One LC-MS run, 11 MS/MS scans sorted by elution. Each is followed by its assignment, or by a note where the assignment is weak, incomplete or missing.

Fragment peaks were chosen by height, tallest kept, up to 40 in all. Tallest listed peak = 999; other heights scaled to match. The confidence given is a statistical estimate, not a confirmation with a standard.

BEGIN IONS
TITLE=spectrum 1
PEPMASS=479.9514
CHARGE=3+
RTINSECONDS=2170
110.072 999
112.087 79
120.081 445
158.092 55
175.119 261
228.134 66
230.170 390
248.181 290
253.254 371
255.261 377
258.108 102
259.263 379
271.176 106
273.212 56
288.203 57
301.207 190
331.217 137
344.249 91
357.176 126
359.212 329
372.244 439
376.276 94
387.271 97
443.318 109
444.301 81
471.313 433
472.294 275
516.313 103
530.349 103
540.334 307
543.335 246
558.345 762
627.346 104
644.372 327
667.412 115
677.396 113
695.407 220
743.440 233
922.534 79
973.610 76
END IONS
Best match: (+229.16)-AAVSHVQQ(+0.98)VLR 98%
Explained intensity: 66%
Assigned peaks:
110.072  immonium H
112.087  immonium R-NH3
158.092  y1-NH3
175.119  y1
228.134  int(VQ)
230.170  cleaved tag
258.108  int(QQ(+0.98))
271.176  y2-NH3
273.212  a1
288.203  y2
301.207  b1
344.249  a2
357.176  int(VQQ(+0.98))
372.244  b2
387.271  y3
443.318  a3
471.313  b3
516.313  y4
530.349  a4
540.334  b4-H2O
558.345  b4
627.346  y5-NH3
644.372  y5
667.412  a5
677.396  b5-H2O
695.407  b5
743.440  y6
922.534  b7

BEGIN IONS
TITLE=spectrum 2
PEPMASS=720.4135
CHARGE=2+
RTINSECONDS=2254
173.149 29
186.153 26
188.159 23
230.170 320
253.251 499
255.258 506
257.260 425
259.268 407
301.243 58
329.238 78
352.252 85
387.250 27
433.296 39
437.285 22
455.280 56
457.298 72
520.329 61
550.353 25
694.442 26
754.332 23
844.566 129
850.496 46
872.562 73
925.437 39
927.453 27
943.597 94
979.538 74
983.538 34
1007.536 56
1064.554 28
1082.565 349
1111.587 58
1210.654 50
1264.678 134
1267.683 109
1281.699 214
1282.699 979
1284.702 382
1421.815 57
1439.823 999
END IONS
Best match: (+229.16)-VQVVNSEGK(+229.16) and a sodium ion in place of a proton (+21.982 Da), position not fixed by the fragments 30%
Assigned peaks:
230.170  cleaved tag
301.243  a1
329.238  b1
433.296  y2
457.298  b2
979.538  a7
983.538  y7
1007.536  b7
1064.554  b8
1111.587  y8
1439.823  prec

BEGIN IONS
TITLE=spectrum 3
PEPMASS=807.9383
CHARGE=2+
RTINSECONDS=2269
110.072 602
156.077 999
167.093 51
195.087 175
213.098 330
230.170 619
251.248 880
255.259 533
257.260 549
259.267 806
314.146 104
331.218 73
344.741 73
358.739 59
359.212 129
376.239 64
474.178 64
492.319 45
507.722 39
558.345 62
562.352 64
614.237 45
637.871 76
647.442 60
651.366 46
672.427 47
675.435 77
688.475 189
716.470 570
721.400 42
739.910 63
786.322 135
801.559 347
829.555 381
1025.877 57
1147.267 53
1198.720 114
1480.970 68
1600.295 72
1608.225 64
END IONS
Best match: [+229.1629]-EK[+229.1629]LPGTGGCTGH 90%
Assigned peaks:
110.072  immonium H
156.077  y1
195.087  y2-H2O
213.098  y2
230.170  cleaved tag
314.146  y3
331.218  a1
359.212  b1
474.178  y5
562.352  b7-H2O 2+
614.237  y7-H2O
651.366  b9 2+
688.475  a2
716.470  b2
721.400  b11-H2O 2+
786.322  y9
801.559  a3
829.555  b3
1198.720  b8

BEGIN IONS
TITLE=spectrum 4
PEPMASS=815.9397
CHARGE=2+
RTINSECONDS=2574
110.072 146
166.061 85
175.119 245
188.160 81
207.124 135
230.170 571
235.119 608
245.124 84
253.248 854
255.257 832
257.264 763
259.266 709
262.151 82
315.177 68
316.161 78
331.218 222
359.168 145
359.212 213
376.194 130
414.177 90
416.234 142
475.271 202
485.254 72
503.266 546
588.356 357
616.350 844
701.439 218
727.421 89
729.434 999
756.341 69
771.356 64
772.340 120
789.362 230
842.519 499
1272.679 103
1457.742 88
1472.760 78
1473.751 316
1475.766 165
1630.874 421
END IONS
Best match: (+229.16)-EGSLLLPH(+15.99)YNSR 25%; or (+229.16)-EGSILLPH(+15.99)YNSR 25%; or (+229.16)-EGSLLLP(+15.99)HYNSR 20%
Assigned peaks (top candidate):
110.072  immonium H
175.119  y1
230.170  cleaved tag
245.124  y2-NH3
262.151  y2
331.218  a1
359.168  y3-NH3
359.212  b1
376.194  y3
414.177  int(PH(+15.99)Y)
416.234  b2
475.271  a3
485.254  b3-H2O
503.266  b3
588.356  a4
616.350  b4
701.439  a5
729.434  b5
771.356  y6-H2O
772.340  y6-NH3
789.362  y6
842.519  b6
1272.679  y11
1630.874  prec

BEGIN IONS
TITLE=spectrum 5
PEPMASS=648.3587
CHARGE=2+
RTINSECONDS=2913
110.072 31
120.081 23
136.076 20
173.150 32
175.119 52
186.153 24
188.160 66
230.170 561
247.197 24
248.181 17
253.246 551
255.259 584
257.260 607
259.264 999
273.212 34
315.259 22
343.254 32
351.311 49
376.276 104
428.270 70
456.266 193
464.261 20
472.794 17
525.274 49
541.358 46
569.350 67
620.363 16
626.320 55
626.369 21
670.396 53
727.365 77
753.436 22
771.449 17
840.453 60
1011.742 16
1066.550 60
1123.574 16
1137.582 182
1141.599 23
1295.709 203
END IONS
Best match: [+229.1629]-PELTTC[+45.9877]K[+229.1629] 85%
Assigned peaks:
230.170  cleaved tag
376.276  y1
428.270  a2
456.266  b2
525.274  y2
541.358  a3
569.350  b3
626.320  y3
670.396  b4
727.365  y4
753.436  b5-H2O
771.449  b5
840.453  y5
1295.709  prec

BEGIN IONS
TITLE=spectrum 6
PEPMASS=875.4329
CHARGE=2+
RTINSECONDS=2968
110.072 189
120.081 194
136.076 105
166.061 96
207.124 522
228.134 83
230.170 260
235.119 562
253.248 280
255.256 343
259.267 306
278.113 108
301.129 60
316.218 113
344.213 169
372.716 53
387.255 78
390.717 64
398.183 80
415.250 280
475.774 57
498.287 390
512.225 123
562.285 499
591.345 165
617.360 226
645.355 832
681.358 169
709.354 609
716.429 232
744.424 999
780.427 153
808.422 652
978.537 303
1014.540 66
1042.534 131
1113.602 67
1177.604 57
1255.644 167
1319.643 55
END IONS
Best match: (+229.16)-NAM(+15.99)FVPHYNLNAN 99%
Explained intensity: 67%
Assigned peaks:
110.072  immonium H
120.081  immonium F
136.076  immonium Y
230.170  cleaved tag
316.218  a1
344.213  b1
387.255  a2
398.183  int(PHY)
415.250  b2
498.287  b3-CH4SO
512.225  int(PHYN)
562.285  b3
645.355  b4-CH4SO
681.358  a4
709.354  b4
744.424  b5-CH4SO
780.427  a5
808.422  b5
978.537  b7-CH4SO
1014.540  a7
1042.534  b7
1255.644  b9-CH4SO
1319.643  b9

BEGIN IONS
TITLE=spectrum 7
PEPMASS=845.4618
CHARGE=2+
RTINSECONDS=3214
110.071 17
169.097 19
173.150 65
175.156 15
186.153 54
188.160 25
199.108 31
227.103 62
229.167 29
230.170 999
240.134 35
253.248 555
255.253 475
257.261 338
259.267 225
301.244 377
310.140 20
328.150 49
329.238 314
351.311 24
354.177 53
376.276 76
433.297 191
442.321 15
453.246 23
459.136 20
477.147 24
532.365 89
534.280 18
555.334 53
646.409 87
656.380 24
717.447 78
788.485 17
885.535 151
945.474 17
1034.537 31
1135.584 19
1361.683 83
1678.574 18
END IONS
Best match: [+229.1629]-VPETC[+45.9877]PAANVGK[+229.1629] 90%
Assigned peaks:
230.170  cleaved tag
240.134  int(PAA)
301.244  a1
310.140  int(PET-H2O)
328.150  int(PET)
329.238  b1
354.177  int(PAAN)
376.276  y1
433.297  y2
453.246  int(PAANV)
477.147  int(PETC[+45.9877])
532.365  y3
555.334  b3
646.409  y4
656.380  b4
717.447  y5
788.485  y6
885.535  y7
1034.537  y8
1135.584  y9
1361.683  y11

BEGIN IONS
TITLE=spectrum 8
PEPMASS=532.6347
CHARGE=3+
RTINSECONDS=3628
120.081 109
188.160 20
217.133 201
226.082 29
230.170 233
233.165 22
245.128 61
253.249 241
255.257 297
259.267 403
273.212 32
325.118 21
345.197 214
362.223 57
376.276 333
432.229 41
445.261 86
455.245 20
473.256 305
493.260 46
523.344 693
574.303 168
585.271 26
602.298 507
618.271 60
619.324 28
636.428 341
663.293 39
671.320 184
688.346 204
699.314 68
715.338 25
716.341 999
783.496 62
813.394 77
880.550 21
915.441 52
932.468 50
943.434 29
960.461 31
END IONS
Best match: (+229.16)-DQENPFIFK(+229.16) 99%
Explained intensity: 75%
Assigned peaks:
120.081  immonium F
217.133  int(PF-CO)
230.170  cleaved tag
245.128  int(PF)
345.197  b1
376.276  y1
445.261  a2
455.245  b2-H2O
473.256  b2
523.344  y2
574.303  a3
585.271  b3-NH3
602.298  b3
636.428  y3
688.346  a4
699.314  b4-NH3
716.341  b4
783.496  y4
813.394  b5
880.550  y5
932.468  a6
943.434  b6-NH3
960.461  b6

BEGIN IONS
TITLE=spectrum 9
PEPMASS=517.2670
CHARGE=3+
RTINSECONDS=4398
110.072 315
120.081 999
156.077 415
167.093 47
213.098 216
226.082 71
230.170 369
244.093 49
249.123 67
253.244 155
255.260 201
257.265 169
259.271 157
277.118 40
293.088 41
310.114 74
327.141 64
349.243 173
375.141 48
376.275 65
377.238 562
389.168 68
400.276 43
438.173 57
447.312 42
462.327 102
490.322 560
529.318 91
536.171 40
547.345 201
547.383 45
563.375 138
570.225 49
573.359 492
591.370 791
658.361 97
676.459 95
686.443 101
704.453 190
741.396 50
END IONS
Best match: (+229.16)-FLTLFENENGH 99%
Explained intensity: 79%
Assigned peaks:
110.072  immonium H
120.081  immonium F
156.077  y1
213.098  y2
226.082  int(EN-H2O)
230.170  cleaved tag
244.093  int(EN)
249.123  int(FE-CO)
277.118  int(FE)
310.114  y3-NH3
327.141  y3
349.243  a1
377.238  b1
438.173  y4-H2O
462.327  a2
490.322  b2
563.375  a3
570.225  y5
573.359  b3-H2O
591.370  b3
676.459  a4
686.443  b4-H2O
704.453  b4

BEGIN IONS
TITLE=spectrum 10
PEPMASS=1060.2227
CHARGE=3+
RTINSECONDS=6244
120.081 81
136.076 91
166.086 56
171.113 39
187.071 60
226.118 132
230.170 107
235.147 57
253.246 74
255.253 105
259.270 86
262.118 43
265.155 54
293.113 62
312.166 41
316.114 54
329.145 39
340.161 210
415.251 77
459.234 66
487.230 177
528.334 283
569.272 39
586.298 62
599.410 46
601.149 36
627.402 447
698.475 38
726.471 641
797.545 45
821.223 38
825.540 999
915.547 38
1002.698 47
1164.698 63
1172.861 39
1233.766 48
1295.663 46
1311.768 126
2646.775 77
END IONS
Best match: (+229.16)-GQLVVVPQNFVVAEQAGEEEGLEYVVF 90%
Explained intensity: 83%
Assigned peaks:
120.081  immonium F
136.076  immonium Y
166.086  y1
171.113  int(VA)
187.071  int(GE)
226.118  int(PQ)
230.170  cleaved tag
262.118  int(NF)
265.155  y2
293.113  int(EY)
316.114  int(GEE)
329.145  int(AEQ)
340.161  int(PQN)
415.251  b2
487.230  int(PQNF)
528.334  b3
586.298  int(PQNFV)
599.410  a4
627.402  b4
698.475  a5
726.471  b5
797.545  a6
825.540  b6
1164.698  b9
1311.768  b10

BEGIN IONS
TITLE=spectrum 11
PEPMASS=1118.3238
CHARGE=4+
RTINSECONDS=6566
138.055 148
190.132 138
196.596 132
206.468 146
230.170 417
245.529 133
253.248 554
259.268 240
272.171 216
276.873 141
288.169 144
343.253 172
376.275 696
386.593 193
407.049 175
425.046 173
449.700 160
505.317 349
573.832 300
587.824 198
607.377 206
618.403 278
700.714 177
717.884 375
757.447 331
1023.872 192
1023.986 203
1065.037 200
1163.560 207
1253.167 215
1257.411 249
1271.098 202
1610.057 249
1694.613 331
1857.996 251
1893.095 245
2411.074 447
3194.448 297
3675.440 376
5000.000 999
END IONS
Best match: [+229.1629]-K[+229.1629]ANEEGSPYSGQDANC[+45.9877]GNTLLISLEELVEDGLLEK[+229.1629] selected as M+1 55%
Assigned peaks:
230.170  cleaved tag
376.275  y1
505.317  y2
587.824  b7 2+
618.403  y3
717.884  b9 2+
1271.098  b20 2+
2411.074  b19-NH3

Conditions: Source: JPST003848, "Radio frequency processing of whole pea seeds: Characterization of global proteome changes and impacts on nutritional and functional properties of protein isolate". The sample was sourced from Lathyrus oleraceus subsp. oleraceus. Conditions of this sample: material: seed protein isolate. Proteolysis: trypsin. Recorded on Q Exactive.